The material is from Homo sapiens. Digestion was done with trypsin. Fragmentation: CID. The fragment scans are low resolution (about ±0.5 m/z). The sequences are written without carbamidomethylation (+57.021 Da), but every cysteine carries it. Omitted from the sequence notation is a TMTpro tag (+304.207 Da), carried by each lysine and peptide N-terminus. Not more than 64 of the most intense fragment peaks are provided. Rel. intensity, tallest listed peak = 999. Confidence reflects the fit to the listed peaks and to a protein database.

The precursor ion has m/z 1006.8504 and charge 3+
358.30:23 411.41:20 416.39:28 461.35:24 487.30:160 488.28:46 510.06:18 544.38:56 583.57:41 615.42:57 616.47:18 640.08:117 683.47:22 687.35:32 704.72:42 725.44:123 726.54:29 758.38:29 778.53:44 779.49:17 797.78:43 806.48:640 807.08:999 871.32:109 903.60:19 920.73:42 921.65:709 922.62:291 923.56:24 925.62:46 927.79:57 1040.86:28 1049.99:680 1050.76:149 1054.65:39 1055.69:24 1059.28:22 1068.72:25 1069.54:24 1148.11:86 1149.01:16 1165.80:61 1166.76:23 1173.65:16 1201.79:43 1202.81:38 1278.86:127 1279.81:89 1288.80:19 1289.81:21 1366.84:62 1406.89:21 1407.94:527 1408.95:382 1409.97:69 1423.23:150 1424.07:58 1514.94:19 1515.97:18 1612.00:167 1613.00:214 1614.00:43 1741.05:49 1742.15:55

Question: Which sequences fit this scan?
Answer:
- YAGEPVPFIEPPESFEFYAQQLR, 0.99

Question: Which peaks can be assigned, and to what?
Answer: 416.39: y3, 544.38: y4, 615.42: y5, 616.47: y5 isotope, 640.08: b9(2+), 725.44: b4, 726.54: b4 isotope, 778.53: y6, 779.49: y6 isotope, 806.48: y13(2+), 871.32: y14(2+), 921.65: b6, 922.62: b6 isotope, 925.62: y7, 927.79: y15(2+), 1049.99: y17(2+), 1054.65: y8, 1055.69: y8 isotope, 1165.80: b8, 1166.76: b8 isotope, 1201.79: y9, 1278.86: b9, 1279.81: b9 isotope, 1288.80: y10, 1407.94: b10, 1408.95: b10 isotope, 1514.94: y12, 1515.97: y12 isotope, 1612.00: y13, 1741.05: y14, 1742.15: y14 isotope